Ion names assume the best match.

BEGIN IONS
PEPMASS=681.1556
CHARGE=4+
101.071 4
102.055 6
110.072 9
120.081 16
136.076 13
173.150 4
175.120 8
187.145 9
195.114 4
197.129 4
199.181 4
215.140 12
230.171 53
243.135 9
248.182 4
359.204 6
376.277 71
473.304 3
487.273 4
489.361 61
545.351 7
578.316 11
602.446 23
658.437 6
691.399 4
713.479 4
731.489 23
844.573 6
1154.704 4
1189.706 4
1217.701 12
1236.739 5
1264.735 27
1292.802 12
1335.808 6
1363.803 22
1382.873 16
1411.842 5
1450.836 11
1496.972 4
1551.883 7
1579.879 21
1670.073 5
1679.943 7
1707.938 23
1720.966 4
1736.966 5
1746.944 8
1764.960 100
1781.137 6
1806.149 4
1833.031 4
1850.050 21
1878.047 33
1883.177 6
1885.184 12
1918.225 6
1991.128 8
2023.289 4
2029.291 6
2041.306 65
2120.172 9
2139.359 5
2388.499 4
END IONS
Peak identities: imm(Q) = 101.07, imm(E) = 102.06, imm(Y) = 136.08, internal IE-CO = 215.14, whole tag = 230.17, internal IE = 243.14, y1 = 376.28, y2 = 489.36, b3 = 578.32, y3 = 602.45, b4 = 691.40, y4-H2O = 713.48, y4 = 731.49, y5 = 844.57, a7 = 1236.74, b7 = 1264.74, a8 = 1335.81, b8 = 1363.80, b9 = 1450.84, a10 = 1551.88, b10 = 1579.88, a11 = 1679.94, b11 = 1707.94, a12 = 1736.97, b12-H2O = 1746.94, b12 = 1764.96, a13 = 1850.05, b13 = 1878.05, b14 = 1991.13, b15 = 2120.17
Leading candidate: (tmt)-YGQLSEK(tmt)VSEQGLIEILK(tmt)
Probability correct: 0.99
Elemental formula: C115[13C]12H212N25[15N]3O36; Theoretical neutral mass: 2720.5933 Da; Mass error: +0.0 ppm; Share of listed intensity explained: 69%; Bond coverage: 13 of 17; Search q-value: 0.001; Source protein: Programmed cell death protein 5 (PDCD5, O14737); Residues: 80-97; Organism: Homo sapiens; Neutral mass: 2720.593 Da; Order taken from the database: Y1-Q3, S5-K7

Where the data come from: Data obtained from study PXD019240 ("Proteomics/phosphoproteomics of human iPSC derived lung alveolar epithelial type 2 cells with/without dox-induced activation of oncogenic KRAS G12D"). Derived from Homo sapiens. Experimental condition: strain: iPSC line with NKX2-1 GFP and SFTPC tdTomato reporters; material: iPSC-derived alveolar epithelial type 2 cells; genotype: doxycycline-inducible KRAS G12D in AAVS1; extract: whole proteome; tmt mix: doxycycline vs vehicle. The protein sample was treated with trypsin for digestion. Acquisition instrument: Q Exactive HF-X. Fragments with a clear isotope pattern were recalculated as singly charged ions.